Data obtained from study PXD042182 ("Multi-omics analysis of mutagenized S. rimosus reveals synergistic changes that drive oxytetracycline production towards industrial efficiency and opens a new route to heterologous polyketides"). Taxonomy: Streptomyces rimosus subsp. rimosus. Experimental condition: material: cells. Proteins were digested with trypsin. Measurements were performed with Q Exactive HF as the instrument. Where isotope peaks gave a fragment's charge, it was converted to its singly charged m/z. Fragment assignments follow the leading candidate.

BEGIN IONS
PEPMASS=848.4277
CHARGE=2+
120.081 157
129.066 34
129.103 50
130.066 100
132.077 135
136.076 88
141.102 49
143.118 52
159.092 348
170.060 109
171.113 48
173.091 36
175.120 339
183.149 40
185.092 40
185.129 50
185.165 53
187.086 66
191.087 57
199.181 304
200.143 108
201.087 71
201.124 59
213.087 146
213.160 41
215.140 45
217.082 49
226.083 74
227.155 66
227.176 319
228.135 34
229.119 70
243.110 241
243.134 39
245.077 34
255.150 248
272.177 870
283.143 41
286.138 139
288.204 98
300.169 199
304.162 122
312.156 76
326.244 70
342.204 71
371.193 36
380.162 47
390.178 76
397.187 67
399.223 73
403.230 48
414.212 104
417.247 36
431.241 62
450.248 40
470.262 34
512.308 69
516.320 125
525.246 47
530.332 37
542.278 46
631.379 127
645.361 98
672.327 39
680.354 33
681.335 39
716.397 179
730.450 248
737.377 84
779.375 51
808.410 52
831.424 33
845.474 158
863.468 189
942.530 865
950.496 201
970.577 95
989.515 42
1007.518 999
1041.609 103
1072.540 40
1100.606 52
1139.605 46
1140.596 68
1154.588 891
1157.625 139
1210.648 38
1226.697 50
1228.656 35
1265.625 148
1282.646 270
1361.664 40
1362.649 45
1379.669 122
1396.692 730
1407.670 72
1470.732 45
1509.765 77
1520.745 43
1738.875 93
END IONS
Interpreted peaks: 175.120 y1 +R, 304.162 y2 +E, 403.230 y3 +V, 516.320 y4 +L, 645.361 y5 +E, 716.397 y6 +A, 863.468 y7 +F, 950.496 y8 +S, 1007.518 y9 +G, 1154.588 y10 +F, 1282.646 y11 +Q, 1396.692 y12 +N, 1509.765 y13 +I, 300.169 b2 +WI, 414.212 b3 +N, 542.278 b4 +Q, 989.515 y9-18, 1265.625 y11-17, 1379.669 y12-17, 397.187 b3-17, 525.246 b4-17, 272.177 a2, 173.091 AE-28 internal, 185.165 LV-28 internal, 201.087 AE internal, 201.124 VE-28 internal, 213.160 LV internal, 215.140 EL-28 internal, 228.135 IN internal, 229.119 VE internal, 243.110 NQ internal, 243.134 EL internal, 342.204 ELV internal, 390.178 NQF internal, 120.081 F immonium, 159.092 W immonium
Putative IDs:
1) WINQFGSFAELVER, 99%
Mods: none | Chemical formula: C79H114N20O22 | From protein: DNA polymerase I (polA2, A0ABY3Z8J2) | Order not fixed by the main ion series: none